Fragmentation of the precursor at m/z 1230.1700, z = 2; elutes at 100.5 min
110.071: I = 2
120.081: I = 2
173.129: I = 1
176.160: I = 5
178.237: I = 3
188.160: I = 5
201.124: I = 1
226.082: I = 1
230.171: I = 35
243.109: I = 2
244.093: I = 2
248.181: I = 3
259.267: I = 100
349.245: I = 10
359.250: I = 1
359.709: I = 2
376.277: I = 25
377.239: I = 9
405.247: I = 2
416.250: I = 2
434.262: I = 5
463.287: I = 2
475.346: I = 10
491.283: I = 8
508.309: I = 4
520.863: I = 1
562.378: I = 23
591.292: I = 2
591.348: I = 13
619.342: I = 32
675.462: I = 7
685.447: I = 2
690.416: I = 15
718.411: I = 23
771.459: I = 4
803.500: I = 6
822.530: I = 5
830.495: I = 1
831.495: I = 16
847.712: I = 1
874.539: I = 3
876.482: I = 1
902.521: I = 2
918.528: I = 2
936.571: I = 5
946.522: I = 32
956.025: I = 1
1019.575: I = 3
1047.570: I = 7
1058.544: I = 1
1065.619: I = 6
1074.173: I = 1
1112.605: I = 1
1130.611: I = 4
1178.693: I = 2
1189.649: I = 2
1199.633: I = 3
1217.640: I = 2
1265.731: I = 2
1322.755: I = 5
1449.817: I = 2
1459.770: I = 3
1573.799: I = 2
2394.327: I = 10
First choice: [+229.1629]-FGGQVLDTM[+15.9949]SIENFISVK[+229.1629]
Probability correct: 0.99
Formula: C105[13C]8H181N23[15N]2O33S
Calculated monoisotopic mass: 2458.3183 Da
Error: +2.9 ppm
Precursor neutral mass: 2458.325 Da
Residues whose order the peaks leave open: none
Ion assignments:
  120.081 imm F
  173.129 internal-SI-CO
  201.124 internal-SI
  226.082 internal-EN-H2O
  230.171 cleaved tag
  243.109 internal-GGQ
  244.093 internal-EN
  349.245 a1+
  359.250 y1-NH3+
  376.277 y1+
  377.239 b1+
  416.250 b2-H2O+
  434.262 b2+
  463.287 a3+
  475.346 y2+
  491.283 b3+
  562.378 y3+
  591.348 a4+
  619.342 b4+
  675.462 y4+
  690.416 a5+
  718.411 b5+
  803.500 a6+
  822.530 y5+
  831.495 b6+
  918.528 a7+
  936.571 y6+
  946.522 b7+
  1019.575 a8+
  1047.570 b8+
  1065.619 y7+
  1130.611 b9-CH4SO+
  1178.693 y8+
  1217.640 b10-CH4SO+
  1265.731 y9+
  1449.817 y11-CH4SO+
  1459.770 b12-CH4SO+

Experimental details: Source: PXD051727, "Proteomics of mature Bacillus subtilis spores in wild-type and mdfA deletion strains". The sample derives from Bacillus subtilis PY79. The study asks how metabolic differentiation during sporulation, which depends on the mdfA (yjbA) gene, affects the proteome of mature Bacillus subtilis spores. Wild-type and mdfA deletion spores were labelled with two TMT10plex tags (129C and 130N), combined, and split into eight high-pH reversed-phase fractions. The sample: strain: PY79; material: mature spores; extract: high pH reversed-phase peptide fraction; fraction: 6. The digesting enzyme was trypsin. Mass spectrometer used: Orbitrap Fusion.